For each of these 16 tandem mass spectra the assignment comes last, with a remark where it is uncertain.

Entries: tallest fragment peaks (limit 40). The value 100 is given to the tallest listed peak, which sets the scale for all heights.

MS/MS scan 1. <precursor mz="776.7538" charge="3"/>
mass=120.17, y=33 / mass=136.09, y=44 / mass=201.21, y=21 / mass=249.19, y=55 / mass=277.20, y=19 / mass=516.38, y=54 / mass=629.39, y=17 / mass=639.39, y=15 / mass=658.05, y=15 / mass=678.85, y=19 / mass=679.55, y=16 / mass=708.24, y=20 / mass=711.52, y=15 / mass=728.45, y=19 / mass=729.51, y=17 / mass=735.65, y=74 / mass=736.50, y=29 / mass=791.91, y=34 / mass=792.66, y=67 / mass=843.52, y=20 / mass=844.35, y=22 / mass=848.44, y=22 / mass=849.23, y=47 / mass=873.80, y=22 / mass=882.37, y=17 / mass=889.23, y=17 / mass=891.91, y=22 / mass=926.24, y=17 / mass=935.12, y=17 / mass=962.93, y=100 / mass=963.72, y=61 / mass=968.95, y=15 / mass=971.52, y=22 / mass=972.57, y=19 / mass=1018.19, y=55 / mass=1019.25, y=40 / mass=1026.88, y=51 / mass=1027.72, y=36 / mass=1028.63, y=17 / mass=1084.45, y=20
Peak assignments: y4 = 516.38; y5 +I = 629.39; y6 +V = 728.45; y7 +D = 843.52; y8 +K = 971.52; y13(2+) = 735.65; y14(2+) +L = 791.91; y15(2+) +I = 848.44; y16(2+) +C[+125.0477] = 962.93; y17(2+) +Q = 1026.88; b2 +YL = 277.20; b11(2+) = 679.55; a2 = 249.19; F immonium = 120.17; Y immonium = 136.09
Proposed peptide: YLQC[+125.0477]ILGVDNIKDVIPFPR, probability 90%

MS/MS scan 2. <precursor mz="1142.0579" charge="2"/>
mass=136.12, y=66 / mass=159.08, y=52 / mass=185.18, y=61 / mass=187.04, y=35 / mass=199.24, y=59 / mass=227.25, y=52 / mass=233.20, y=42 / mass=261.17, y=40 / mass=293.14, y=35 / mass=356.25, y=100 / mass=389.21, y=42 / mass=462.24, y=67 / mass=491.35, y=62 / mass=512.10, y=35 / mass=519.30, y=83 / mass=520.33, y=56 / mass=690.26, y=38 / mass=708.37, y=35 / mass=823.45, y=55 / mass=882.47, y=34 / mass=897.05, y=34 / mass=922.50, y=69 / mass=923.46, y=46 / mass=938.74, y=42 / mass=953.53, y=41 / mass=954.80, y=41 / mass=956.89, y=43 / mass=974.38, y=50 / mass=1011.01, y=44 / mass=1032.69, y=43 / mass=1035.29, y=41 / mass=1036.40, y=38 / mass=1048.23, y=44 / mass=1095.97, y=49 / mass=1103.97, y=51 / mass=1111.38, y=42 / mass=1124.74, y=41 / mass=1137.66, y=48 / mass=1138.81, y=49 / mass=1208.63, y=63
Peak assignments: y3 +C[+125.0477]SK = 462.24; y5 +FV = 708.37; y6 +D = 823.45; y7 +V = 922.50; b2 +II = 227.25; b3 +E = 356.25; b4 +Y = 519.30; a2 = 199.24; a4 = 491.35; Y immonium = 136.12; y7 iso1 = 923.46
Proposed peptide: IIEYIGEEEATLVDFVC[+125.0477]SK, probability 90%

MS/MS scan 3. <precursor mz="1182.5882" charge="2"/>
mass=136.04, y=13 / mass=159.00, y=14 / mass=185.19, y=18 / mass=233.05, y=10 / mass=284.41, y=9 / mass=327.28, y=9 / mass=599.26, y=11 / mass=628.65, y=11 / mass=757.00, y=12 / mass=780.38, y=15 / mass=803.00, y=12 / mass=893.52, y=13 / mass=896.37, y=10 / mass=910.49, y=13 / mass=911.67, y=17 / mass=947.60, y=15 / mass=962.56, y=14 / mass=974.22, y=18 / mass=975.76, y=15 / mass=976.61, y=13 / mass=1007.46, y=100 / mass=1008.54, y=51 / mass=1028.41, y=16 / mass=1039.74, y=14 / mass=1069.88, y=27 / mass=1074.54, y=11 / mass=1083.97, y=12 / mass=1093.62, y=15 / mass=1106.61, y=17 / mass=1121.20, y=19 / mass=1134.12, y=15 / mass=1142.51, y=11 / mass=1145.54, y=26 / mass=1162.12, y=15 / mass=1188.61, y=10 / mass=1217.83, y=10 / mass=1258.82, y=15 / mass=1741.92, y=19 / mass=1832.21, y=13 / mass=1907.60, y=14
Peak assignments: y6 = 910.49; y7 +P = 1007.46; y8 +V = 1106.61; b9 = 1074.54; b11 +LA = 1258.82; y6-NH3 = 893.52; y7 iso1 = 1008.54
Proposed peptide: WTQTLSELDLAVPFC[+125.0477]VNFR, probability 60%

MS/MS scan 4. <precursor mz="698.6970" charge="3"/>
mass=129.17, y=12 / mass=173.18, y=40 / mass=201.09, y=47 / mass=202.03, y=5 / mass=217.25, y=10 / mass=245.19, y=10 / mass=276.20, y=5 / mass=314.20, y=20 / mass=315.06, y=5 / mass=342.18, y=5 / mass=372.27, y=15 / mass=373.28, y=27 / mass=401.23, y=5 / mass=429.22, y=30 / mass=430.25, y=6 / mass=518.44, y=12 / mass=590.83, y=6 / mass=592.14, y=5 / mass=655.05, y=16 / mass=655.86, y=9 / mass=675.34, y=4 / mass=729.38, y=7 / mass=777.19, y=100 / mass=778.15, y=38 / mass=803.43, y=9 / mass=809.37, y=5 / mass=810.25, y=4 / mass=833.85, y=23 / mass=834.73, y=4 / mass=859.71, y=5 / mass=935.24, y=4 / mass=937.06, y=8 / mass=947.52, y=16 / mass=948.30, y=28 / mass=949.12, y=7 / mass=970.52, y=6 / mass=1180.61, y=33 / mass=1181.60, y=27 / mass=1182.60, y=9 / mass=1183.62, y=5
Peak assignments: y4 = 372.27; y8 = 970.52; y10 +PL = 1180.61; y10(2+) = 590.83; y11(2+) +K = 655.05; y13(2+) +PF = 777.19; y13(3+) = 518.44; y14(2+) +I = 833.85; y15(2+) +C[+125.0477] = 947.52; b2 +SL = 201.09; b3 +C[+125.0477] = 429.22; y1-H2O = 129.17; a2 = 173.18; a3 = 401.23; b3 iso1 = 430.25; y10 iso1 = 1181.60
Proposed peptide: SLC[+125.0477]IPFKPLC[+125.0477]ELQPGAK, probability 90%

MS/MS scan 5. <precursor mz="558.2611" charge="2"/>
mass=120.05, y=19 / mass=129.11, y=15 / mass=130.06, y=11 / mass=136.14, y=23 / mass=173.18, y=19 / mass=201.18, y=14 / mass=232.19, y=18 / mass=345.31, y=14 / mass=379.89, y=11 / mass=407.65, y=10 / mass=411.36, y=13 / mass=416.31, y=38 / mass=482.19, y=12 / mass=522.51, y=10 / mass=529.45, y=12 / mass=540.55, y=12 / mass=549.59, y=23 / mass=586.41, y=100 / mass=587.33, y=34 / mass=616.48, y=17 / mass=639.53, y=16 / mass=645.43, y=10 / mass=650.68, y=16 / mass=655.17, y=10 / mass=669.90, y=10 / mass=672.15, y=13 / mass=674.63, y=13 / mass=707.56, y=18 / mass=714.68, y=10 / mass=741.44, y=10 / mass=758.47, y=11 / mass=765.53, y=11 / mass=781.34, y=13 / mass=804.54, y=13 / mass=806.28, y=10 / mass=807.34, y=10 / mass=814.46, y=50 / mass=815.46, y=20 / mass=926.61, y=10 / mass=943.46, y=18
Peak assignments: y2 +GR = 232.19; y3 +L = 345.31; y4 +A = 416.31; y5 +L = 529.45; y6 +G = 586.41; y7 +C[+125.0477] = 814.46; y8 +E = 943.46; b2 +GD = 173.18; parent-H2O(2+) = 549.59; y6 iso1 = 587.33; y7 iso1 = 815.46
Proposed peptide: GDEC[+125.0477]GLALGR, probability 90%

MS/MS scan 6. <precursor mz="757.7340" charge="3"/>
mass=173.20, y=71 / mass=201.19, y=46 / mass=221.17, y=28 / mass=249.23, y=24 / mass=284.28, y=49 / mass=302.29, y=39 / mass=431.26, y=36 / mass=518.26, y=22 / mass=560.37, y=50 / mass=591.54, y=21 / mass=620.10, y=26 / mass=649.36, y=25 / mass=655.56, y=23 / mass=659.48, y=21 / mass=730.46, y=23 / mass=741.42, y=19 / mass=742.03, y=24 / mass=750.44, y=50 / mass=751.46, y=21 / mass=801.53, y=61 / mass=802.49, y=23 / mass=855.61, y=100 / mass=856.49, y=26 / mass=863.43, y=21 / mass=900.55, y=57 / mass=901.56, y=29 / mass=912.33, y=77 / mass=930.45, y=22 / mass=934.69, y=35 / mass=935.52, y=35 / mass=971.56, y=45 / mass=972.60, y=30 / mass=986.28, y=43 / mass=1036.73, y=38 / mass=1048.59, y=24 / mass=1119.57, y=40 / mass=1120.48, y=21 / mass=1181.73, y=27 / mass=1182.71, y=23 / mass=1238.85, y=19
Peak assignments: y2 +HK = 284.28; y4 +LY = 560.37; y5 +V = 659.48; y6 +A = 730.46; y7 +A = 801.53; y8 +V = 900.55; y9 +A = 971.56; y11 +PL = 1181.73; y11(2+) = 591.54; y12 +G = 1238.85; y12(2+) = 620.10; y13(2+) +A = 655.56; y15(2+) +GD = 741.42; y16(2+) +C[+125.0477] = 855.61; y17(2+) +L = 912.33; b2 +SI = 201.19; b3 +T = 302.29; b4-H2O = 431.26; a2 = 173.20; y7 iso1 = 802.49; y8 iso1 = 901.56; y9 iso1 = 972.60; y11 iso1 = 1182.71
Proposed peptide: SITFLC[+125.0477]GDAGPLAVAAVLYHK, probability 90%

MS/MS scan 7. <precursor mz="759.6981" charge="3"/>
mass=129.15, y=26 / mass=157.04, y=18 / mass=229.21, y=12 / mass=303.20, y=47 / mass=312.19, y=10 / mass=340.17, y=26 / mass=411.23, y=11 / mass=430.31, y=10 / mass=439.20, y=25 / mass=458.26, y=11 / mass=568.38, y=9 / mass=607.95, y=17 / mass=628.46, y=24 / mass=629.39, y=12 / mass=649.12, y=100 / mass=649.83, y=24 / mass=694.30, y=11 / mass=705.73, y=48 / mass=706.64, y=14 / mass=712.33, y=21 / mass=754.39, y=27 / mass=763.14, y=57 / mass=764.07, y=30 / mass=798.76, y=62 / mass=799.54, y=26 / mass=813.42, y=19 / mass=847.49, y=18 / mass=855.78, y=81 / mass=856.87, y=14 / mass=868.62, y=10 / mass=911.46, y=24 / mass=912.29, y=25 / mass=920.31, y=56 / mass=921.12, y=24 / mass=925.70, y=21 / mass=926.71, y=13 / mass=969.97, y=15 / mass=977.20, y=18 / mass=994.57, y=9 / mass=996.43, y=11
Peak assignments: y2 +QR = 303.20; y5 +PID = 628.46; y11(2+) = 649.12; y12(2+) +L = 705.73; y13(2+) +D = 763.14; y14(2+) +A = 798.76; y15(2+) +N = 855.78; y16(2+) +E = 920.31; y17(2+) +V = 969.97; b2 +[-17.0265]-QC[+125.0477] = 340.17; b3 +V = 439.20; b4 +E = 568.38; a2 = 312.19; a3 = 411.23; y5 iso1 = 629.39
Proposed peptide: [-17.0265]-QC[+125.0477]VENADLPEGEKKPIDQR, probability 90%

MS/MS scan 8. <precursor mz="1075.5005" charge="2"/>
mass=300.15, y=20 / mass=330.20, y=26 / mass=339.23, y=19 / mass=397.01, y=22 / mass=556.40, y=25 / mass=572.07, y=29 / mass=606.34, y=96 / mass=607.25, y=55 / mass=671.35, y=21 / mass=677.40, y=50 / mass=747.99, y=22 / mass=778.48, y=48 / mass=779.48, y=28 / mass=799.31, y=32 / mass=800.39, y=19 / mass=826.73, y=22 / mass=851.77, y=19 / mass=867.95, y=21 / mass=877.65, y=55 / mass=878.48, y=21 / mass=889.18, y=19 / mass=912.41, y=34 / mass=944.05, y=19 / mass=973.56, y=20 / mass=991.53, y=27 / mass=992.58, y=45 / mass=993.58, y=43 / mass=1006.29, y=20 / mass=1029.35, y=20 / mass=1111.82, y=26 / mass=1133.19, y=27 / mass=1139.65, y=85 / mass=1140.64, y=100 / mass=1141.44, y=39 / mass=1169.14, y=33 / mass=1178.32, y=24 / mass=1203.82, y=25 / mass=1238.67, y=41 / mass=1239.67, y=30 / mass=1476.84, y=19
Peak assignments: y5 = 606.34; y6 +A = 677.40; y7 +T = 778.48; y8 +V = 877.65; y9 +D = 992.58; y10 +F = 1139.65; y11 +V = 1238.67; b6 = 799.31; b7 +L = 912.41; y7 iso1 = 779.48; b6 iso1 = 800.39; y8 iso1 = 878.48; y11 iso1 = 1239.67
Proposed peptide: GADC[+125.0477]C[+125.0477]VLVFDVTAPNTFK, probability 90%

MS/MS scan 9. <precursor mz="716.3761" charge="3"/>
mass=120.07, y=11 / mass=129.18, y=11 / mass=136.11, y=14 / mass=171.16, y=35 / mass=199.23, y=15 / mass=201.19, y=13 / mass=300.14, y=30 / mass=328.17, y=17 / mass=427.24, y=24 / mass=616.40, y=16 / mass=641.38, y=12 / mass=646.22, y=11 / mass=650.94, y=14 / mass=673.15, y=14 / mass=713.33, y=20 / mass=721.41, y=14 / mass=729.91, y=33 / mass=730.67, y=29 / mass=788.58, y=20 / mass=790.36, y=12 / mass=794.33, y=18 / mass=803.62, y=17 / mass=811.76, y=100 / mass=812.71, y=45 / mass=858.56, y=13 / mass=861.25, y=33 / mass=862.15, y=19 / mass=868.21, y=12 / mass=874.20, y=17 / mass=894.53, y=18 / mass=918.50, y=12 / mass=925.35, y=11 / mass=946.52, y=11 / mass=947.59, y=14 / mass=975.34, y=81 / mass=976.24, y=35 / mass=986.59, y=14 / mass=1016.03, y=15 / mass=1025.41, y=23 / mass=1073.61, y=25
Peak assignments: y5 = 616.40; y8 +EQI = 986.59; y9 +S = 1073.61; y12(2+) +TGI = 673.15; y14(2+) +GG = 729.91; y15(2+) +Y = 811.76; y16(2+) +V = 861.25; y17(2+) +C[+125.0477] = 975.34; b2 +VV = 199.23; b3 +C[+125.0477] = 427.24; b12(2+) = 646.22; a2 = 171.16; Y immonium = 136.11
Proposed peptide: VVC[+125.0477]VYGGTGISEQIAELKR, probability 90%

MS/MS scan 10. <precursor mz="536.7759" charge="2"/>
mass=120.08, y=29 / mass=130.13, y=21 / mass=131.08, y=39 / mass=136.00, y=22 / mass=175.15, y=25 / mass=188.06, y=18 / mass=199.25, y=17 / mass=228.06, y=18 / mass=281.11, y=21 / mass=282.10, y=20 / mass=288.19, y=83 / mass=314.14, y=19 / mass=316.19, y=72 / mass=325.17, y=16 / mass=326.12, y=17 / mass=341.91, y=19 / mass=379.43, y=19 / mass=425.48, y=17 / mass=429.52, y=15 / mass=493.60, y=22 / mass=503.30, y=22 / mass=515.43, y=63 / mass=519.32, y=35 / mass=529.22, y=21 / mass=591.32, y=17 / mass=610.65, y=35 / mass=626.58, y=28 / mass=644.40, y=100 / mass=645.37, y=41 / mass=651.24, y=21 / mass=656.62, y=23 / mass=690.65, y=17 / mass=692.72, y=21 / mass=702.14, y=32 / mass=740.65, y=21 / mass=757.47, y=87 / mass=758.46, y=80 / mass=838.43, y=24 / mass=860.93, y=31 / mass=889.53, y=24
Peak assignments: y1 +R = 175.15; y2 +L = 288.19; y4 +NI = 515.43; y5 +E = 644.40; y6 +I = 757.47; y6(2+) = 379.43; b2 +SC[+125.0477] = 316.19; y5 iso1 = 645.37
Proposed peptide: SC[+125.0477]IENILR, probability 90%

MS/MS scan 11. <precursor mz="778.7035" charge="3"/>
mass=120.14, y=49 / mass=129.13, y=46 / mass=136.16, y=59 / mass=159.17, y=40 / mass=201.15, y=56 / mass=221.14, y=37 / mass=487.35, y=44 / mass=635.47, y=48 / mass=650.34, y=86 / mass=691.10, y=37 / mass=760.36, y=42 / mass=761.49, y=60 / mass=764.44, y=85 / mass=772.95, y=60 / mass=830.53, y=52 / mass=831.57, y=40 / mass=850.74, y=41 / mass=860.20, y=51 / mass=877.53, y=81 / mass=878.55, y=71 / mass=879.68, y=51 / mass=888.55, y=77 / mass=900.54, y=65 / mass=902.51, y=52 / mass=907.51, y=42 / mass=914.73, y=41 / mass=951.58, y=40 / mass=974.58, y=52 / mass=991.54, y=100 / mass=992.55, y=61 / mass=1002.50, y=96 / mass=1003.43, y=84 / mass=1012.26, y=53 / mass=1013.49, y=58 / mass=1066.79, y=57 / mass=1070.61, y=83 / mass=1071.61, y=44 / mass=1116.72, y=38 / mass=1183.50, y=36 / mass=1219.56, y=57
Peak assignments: y5 = 487.35; y6 +Y = 650.34; y7 +N = 764.44; y8 +L = 877.53; y9 +N = 991.54; y10 +C[+125.0477] = 1219.56; b6 = 760.36; b8 +AG = 888.55; b9 +N = 1002.50; y1-H2O = 129.13; b2-H2O = 221.14; parent-H2O(3+) = 772.95; F immonium = 120.14; Y immonium = 136.16; y9 iso1 = 992.55
Proposed peptide: THFFLNAGNLC[+125.0477]NLNYGEGPK, probability 90%

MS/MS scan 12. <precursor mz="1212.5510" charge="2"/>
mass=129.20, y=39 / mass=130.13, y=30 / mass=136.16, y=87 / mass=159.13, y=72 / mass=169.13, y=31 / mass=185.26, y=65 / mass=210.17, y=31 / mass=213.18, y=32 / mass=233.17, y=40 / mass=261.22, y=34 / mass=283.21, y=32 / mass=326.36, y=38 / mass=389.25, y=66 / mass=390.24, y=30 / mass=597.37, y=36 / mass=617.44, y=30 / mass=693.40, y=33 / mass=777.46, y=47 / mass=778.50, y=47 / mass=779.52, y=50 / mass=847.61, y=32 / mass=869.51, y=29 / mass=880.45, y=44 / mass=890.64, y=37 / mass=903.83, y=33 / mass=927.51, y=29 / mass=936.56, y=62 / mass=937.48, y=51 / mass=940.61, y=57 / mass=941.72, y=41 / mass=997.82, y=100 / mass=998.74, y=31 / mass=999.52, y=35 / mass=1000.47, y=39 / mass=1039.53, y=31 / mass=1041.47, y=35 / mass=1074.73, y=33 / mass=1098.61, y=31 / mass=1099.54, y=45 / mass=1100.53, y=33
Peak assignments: y6 = 693.40; y8 +GW = 936.56; y9 +Y = 1099.54; y17(2+) = 997.82; b8 = 940.61; b9 +V = 1039.53; b3-H2O = 326.36; Y immonium = 136.16; W immonium = 159.13; b8 iso1 = 941.72; y9 iso1 = 1100.53
Proposed peptide: LTESPC[+125.0477]ALVASQYGWSGNMER, probability 90%

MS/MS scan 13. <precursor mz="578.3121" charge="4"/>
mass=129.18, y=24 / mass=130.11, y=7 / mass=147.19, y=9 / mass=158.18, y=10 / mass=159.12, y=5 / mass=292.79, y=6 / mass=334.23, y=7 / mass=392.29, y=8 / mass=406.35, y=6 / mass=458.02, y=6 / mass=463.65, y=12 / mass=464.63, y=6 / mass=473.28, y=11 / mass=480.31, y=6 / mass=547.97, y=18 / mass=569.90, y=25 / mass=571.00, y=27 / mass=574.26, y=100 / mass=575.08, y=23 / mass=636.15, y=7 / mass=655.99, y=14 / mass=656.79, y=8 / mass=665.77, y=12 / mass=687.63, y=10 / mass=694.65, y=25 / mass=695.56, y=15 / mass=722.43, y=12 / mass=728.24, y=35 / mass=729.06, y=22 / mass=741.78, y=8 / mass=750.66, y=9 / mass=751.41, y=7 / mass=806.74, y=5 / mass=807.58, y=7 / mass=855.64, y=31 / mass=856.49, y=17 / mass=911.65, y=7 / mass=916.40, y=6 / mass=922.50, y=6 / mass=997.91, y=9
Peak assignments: y1 +K = 147.19; y4 +YVA = 480.31; y7 +C[+125.0477]TI = 922.50; y12(2+) = 750.66; y14(2+) +PL = 855.64; y14(3+) = 571.00; y18(3+) = 728.24; b4 = 473.28; b7(2+) +QPL = 406.35; b12(3+) = 463.65; b15(2+) +C[+125.0477]TI = 916.40; b16(2+) +Y = 997.91; b16(3+) = 665.77; y1-H2O = 129.18; y6 or y17(3+) = 694.65; b18(3+) or y18-H2O(3+) = 722.43
Proposed peptide: KTDKQPLQKPSHC[+125.0477]TIYVAK, probability 90%

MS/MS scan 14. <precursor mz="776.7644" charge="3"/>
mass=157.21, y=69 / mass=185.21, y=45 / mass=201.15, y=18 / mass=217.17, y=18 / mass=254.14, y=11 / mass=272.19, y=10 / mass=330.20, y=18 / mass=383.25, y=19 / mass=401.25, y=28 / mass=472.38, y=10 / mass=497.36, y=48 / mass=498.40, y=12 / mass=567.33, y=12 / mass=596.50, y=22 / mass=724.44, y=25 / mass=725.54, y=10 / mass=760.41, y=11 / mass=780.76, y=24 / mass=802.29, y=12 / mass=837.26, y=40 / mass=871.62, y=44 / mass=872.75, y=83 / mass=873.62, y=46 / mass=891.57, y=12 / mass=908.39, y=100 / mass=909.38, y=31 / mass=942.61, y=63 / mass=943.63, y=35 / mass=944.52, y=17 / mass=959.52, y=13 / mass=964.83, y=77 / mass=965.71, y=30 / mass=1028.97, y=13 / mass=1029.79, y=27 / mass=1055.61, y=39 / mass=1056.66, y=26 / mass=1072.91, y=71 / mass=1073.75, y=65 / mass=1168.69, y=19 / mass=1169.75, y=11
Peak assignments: y4 = 497.36; y5 +V = 596.50; y6 +Q = 724.44; y7 +F = 871.62; y8 +A = 942.61; y9 +I = 1055.61; y10 +L = 1168.69; y12(2+) +C[+125.0477]Y = 780.76; y13(2+) +L = 837.26; y14(2+) +A = 872.75; y15(2+) +A = 908.39; y16(2+) +L = 964.83; y17(2+) +E = 1028.97; y18(2+) +S = 1072.91; b2 +AL = 185.21; b3 +S = 272.19; b4 +E = 401.25; b3-H2O = 254.14; b6-H2O = 567.33; a2 = 157.21; b4-H2O or y3-NH3 = 383.25; y4 iso1 = 498.40; y6 iso1 = 725.54; y8 iso1 = 943.63; y9 iso1 = 1056.66; y10 iso1 = 1169.75
Proposed peptide: ALSELAALC[+125.0477]YLIAFQVPRPK, probability 90%

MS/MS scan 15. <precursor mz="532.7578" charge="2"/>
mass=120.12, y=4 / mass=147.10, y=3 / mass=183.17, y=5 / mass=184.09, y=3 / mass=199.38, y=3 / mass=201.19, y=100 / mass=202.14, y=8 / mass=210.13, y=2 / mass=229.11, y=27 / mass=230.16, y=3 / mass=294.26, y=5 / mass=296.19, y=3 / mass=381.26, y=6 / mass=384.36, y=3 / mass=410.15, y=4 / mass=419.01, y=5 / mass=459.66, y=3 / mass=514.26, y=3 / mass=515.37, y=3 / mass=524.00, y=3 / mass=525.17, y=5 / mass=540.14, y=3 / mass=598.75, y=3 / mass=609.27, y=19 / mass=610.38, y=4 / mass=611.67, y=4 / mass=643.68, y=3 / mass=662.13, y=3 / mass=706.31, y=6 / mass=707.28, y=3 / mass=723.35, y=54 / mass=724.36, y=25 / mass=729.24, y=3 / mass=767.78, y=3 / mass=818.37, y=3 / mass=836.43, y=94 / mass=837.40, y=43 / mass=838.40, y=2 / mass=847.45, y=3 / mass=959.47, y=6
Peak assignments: y1 +K = 147.10; y2 +F = 294.26; y3 +S = 381.26; y4 +C[+125.0477] = 609.27; y5 +N = 723.35; y6 +L = 836.43; b2 +DL = 229.11; y5-NH3 = 706.31; y6-H2O = 818.37; a2 = 201.19; F immonium = 120.12; y4 iso1 = 610.38; y5-NH3 iso1 = 707.28; y5 iso1 = 724.36; y6 iso1 = 837.40
Proposed peptide: DLLNC[+125.0477]SFK, probability 90%

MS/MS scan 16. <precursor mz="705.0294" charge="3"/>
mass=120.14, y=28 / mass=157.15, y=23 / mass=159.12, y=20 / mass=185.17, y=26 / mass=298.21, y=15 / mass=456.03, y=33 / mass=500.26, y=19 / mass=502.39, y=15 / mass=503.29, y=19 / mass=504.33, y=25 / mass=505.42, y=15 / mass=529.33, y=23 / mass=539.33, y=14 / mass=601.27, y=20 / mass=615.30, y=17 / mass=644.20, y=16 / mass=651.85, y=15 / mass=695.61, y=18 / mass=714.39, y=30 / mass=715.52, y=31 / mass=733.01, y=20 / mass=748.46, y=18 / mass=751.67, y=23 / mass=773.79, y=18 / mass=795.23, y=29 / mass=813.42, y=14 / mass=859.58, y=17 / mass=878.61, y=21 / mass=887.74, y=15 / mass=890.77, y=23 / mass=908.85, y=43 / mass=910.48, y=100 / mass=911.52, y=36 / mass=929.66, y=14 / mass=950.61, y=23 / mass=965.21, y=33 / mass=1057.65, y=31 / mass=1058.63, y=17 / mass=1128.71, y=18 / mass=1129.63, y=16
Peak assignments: y4 = 500.26; y5 +T = 601.27; y6 +L = 714.39; y7 +V = 813.42; y8 +P = 910.48; y8(2+) = 456.03; y9 +F = 1057.65; y10 +A = 1128.71; y13(2+) +DSV = 715.52; y16(2+) +C[+125.0477]SA = 908.85; y17(2+) +L = 965.21; b2 +LA = 185.17; b3 +L = 298.21; a2 or y1-H2O = 157.15; F immonium = 120.14; y8 iso1 = 911.52; y9 iso1 = 1058.63
Proposed peptide: LALC[+125.0477]SADSVAFPVLTHSTR, probability 90%

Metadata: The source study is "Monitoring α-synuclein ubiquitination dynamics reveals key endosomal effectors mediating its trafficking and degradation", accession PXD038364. The sample comes from Homo sapiens. Cleaved with trypsin. Low-resolution MS/MS; allow 0.5 m/z on fragment masses.